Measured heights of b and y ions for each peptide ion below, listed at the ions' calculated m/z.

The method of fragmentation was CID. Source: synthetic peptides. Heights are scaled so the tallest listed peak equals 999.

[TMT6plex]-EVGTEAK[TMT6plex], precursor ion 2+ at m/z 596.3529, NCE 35
339.2052 50 y4++
359.2128 589 b1+
376.2757 320 y1+
417.2502 30 y6++
447.3128 999 y2+
458.2812 330 b2+
515.3027 220 b3+
576.3555 170 y3+
616.3503 150 b4+
677.4031 130 y4+
734.4246 539 y5+
745.3929 629 b5+
816.4301 170 b6+
833.4930 729 y6+

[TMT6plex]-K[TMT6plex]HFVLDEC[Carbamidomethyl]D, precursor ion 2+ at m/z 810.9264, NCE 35
294.0754 20 y2+
423.1180 10 y3+
485.8156 160 b4++
542.3576 120 b5++
587.4281 90 b1+
599.8711 999 b6++
651.2290 30 y5+
664.3923 250 b7++
724.4870 50 b2+
744.4077 140 b8++
750.2974 10 y6+
871.5554 40 b3+
897.3658 10 y7+
970.6238 50 b4+
1034.4248 50 y8+
1083.7079 20 b5+
1198.7349 30 b6+
1327.7775 10 b7+

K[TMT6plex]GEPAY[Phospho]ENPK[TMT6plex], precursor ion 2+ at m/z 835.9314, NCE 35
356.7132 50 b5++
376.2757 569 y1+
415.2866 669 b2+
473.3285 729 y2+
478.2280 20 b6++
480.2255 60 y5++
515.7440 20 y6++
542.7493 60 b7++
544.3292 979 b3+
564.2704 30 y7++
587.3714 360 y3+
599.7708 60 b8++
628.7917 50 y8++
641.3820 50 b4+
648.2972 140 b9++
657.3024 80 y9++
712.4191 210 b5+
716.4140 300 y4+
955.4488 120 b6+
959.4437 130 y5+
1030.4808 160 y6+
1084.4913 210 b7+
1127.5336 999 y7+
1198.5343 599 b8+
1256.5762 90 y8+
1295.5870 80 b9+
1313.5977 140 y9+

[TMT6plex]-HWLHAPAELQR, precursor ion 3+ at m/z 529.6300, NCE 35
175.1190 10 y1+
277.1579 10 b2++
333.6999 20 b3++
357.2007 180 y6++
367.2291 30 b1+
392.7192 80 y7++
402.2293 999 b4++
416.2616 60 y3+
437.7479 809 b5++
461.2487 190 y8++
517.7907 60 y9++
521.7928 10 b7++
545.3042 40 y4+
553.3084 50 b2+
610.8304 20 y10++
616.3413 40 y5+
642.8561 10 b9++
666.3925 270 b3+
706.8854 20 b10++
713.3940 939 y6+
784.4312 190 y7+
803.4514 50 b4+
874.4885 70 b5+
921.4901 30 y8+

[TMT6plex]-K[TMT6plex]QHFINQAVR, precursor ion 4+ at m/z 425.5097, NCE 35
175.1190 61 y1+
237.1452 10 y4++
274.1874 111 y2+
284.8534 161 b3+++
294.1666 81 y5++
333.8762 959 b4+++
345.2245 272 y3+
350.7086 71 y6++
358.2470 192 b2++
371.5368 706 y9+++
409.5852 585 b6+++
426.7764 101 b3++
452.2714 373 b7+++
473.2831 192 y4+
475.9504 141 b8+++
492.7723 10 y8++
500.3106 999 b4++
508.9732 20 b9+++
556.8527 272 b5++
587.4281 827 b1+
613.8741 101 b6++
677.9034 20 b7++
700.4100 131 y6+
713.4220 20 b8++
715.4867 20 b2+

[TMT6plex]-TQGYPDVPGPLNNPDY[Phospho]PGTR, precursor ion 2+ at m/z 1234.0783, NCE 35
430.2408 80 y4+
459.2765 30 b2+
516.2979 70 b3+
662.2901 20 y11++
673.2705 270 y5+
679.3613 320 b4+
776.4140 10 b5+
788.2975 20 y6+
788.8614 10 y14++
885.3502 200 y7+
891.4410 999 b6+
990.5094 639 b7+
999.3931 80 y8+
1004.9437 10 y18++
1087.5621 30 b8+
1113.4360 60 y9+
1144.5836 80 b9+
1323.5729 60 y11+
1354.7205 50 b11+
1380.5944 350 y12+
1468.7633 80 b12+
1477.6471 500 y13+
1576.7156 210 y14+
1582.8063 130 b13+
1679.8590 10 b14+
1691.7424 40 y15+
1788.7953 170 y16+
1794.8860 260 b15+

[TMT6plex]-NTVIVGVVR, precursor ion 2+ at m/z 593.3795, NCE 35
175.1190 200 y1+
215.6423 10 y4++
274.1874 40 y2+
344.2131 390 b1+
373.2558 30 y3+
430.2773 200 y4+
445.2608 330 b2+
529.3456 260 y5+
544.3292 619 b3+
642.4297 500 y6+
657.4133 929 b4+
741.4981 500 y7+
756.4817 609 b5+
813.5032 999 b6+
842.5458 659 y8+
912.5716 969 b7+
1011.6400 619 b8+